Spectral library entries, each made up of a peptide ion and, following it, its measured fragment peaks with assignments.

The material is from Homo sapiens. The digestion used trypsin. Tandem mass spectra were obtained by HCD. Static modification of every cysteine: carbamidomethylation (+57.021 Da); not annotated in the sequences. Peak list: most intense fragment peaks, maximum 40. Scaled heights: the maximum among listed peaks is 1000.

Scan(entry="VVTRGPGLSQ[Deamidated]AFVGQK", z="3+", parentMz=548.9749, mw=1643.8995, mz=[120.080,129.102,130.086,136.075,143.118,147.113,157.097,171.149,175.119,199.144,199.180,217.082,227.175,258.145,277.154,332.192,373.171,431.261,477.241,513.313,555.339,578.330,592.270,593.249,626.413,649.366,654.408,667.388,699.449,723.889,752.477,755.333,756.320,773.421,778.409,780.472,865.441,869.403,1087.586,1115.587], i=[419,966,434,316,193,565,172,892,628,306,1000,297,797,258,251,915,251,510,225,285,191,347,177,242,283,569,413,746,209,752,444,241,777,357,275,353,362,694,287,316], ion=["imm(F)","y1-18","y1-17","","","y1","internal VG","a2","","b2","","internal SQ[Deamidated]","","y2-17","","y3","","y4","","b5","","y5","","","","y6","","b7","","y14^2","a8","","","y15^2","y7","b8","y8","","",""])
Assignment confidence: secure, 99%

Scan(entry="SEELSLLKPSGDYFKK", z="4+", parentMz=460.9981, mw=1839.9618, mz=[102.055,110.072,120.081,126.055,129.103,130.087,136.076,143.118,147.113,154.050,171.077,173.129,189.087,197.129,199.181,201.124,215.139,217.082,242.187,275.208,276.171,314.208,346.125,357.141,359.029,422.276,429.089,471.239,535.288,585.340,591.830,667.274,691.888,694.352,757.389,795.368,844.420,923.464,941.474,1069.571], i=[89,86,165,197,1000,159,215,58,150,166,162,203,481,159,133,203,266,238,137,79,51,51,57,74,237,66,158,136,133,73,59,51,150,186,51,97,94,69,626,56], ion=["imm(E)","","imm(F)","","y1-18","y1-17","imm(Y)","","y1","","","internal LS-28","a2","","","internal LS","","b2","internal LK","y2","internal FK","internal LSL","b3","internal PSGD","","y3","","y8^2","y9^2","y4","y10^2","internal PSGDYF","y12^2","","y6","","y7","y8-18","y8","y9"])
Assignment confidence: secure, 99%

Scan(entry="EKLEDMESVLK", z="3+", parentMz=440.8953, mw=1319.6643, mz=[102.055,104.053,110.071,120.081,129.102,130.050,130.086,147.112,159.112,169.133,187.107,199.071,200.139,215.138,219.079,233.131,240.133,242.185,243.133,260.196,298.139,316.150,335.207,351.165,353.217,358.160,359.264,371.228,375.198,446.296,482.260,557.328,575.338,579.276,597.287,615.298,619.352,622.319,706.378,728.326], i=[733,820,106,89,992,143,445,837,233,107,263,113,116,90,100,120,437,131,89,915,198,182,216,146,327,122,175,97,122,1000,209,414,813,181,655,367,144,107,144,142], ion=["a1","imm(M)","","","y1-18","","y1-17","y1","internal SV-28","","internal SV","","","y4-17^2","","","b2-18","y2-18","internal LE","y2","internal ESV-18","internal ESV","","","b3-18","internal LED","y3","b3","","y4","b4-18","y5-18","y5","b10-17^2","b5-18","b5","","","y6","b6-18"])
Assignment confidence: secure, 99%